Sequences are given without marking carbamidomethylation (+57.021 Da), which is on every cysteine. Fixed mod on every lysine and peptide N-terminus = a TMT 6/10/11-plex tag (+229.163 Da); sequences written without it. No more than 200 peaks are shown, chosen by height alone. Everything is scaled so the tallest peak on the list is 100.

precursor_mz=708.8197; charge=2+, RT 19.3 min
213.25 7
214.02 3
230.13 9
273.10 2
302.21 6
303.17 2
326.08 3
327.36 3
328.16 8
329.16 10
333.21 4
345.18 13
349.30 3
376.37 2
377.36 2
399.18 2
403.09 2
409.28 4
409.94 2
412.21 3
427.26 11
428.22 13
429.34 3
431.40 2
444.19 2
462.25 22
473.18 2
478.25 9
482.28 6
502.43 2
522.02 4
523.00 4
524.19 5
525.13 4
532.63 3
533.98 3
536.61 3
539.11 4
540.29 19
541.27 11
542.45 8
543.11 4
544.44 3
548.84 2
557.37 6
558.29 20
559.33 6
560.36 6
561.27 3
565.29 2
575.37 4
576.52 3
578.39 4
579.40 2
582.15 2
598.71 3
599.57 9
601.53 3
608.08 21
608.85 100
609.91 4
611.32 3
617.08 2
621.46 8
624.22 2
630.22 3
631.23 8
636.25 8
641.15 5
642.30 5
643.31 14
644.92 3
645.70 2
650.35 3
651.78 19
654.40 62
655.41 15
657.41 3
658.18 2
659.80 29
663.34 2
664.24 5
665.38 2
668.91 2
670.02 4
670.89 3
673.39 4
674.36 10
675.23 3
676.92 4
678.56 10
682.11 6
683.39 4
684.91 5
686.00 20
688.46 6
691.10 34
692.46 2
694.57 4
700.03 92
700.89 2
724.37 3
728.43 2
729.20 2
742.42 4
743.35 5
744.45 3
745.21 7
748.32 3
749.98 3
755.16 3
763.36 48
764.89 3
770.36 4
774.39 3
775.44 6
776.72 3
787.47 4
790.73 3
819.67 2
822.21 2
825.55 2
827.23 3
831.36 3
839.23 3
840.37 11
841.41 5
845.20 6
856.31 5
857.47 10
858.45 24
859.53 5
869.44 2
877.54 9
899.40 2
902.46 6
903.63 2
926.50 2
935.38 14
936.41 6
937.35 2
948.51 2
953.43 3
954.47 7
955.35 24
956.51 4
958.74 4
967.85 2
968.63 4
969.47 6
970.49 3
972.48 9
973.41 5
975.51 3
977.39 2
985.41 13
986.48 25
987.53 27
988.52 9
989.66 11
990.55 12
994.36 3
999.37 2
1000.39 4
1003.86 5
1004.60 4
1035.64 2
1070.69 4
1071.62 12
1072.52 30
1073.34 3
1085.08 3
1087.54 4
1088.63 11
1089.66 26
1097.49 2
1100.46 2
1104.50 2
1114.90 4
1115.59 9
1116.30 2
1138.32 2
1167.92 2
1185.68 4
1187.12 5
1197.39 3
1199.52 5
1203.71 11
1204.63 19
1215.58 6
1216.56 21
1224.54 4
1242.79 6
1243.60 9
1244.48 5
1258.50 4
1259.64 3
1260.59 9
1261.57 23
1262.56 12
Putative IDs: {"DHGDWDEASR": 0.99}
PTMs: only the fixed ones | Chemical formula: C56[13C]4H86N17[15N]O22 | Precursor mass error: -1.4 ppm | Backbone bonds with an ion: 6 of 9 | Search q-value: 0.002 | Protein match: Protein CREG1 (CREG1, O75629) | Organism: Homo sapiens | Neutral mass: 1415.625 Da | Residues the ladder does not order: G3-D4, A8-R10
Annotated peaks: 700.03 [prec-H2O²⁺] | 654.40 [b4] | 763.36 [y6] | 1072.52 [y9] | 955.35 [b6] | 462.25 [y4] | 655.41 [b4+i] | 935.38 [y8] | 345.18 [b1] | 840.37 [b5] | 478.25 [b6²⁺] | 482.28 [b2] | 936.41 [y8+i] | 841.41 [b5+i] | 1224.54 [b9-H2O] | 333.21 [y3] | 956.51 [b6+i] | 1073.34 [y9+i]

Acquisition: This one is from Homo sapiens. Experimental condition: fraction: 2. Digest: trypsin. The instrument in this experiment was Orbitrap Fusion Lumos; ions were fragmented by CID. Fragment masses are of low resolution, good to about 0.5 m/z.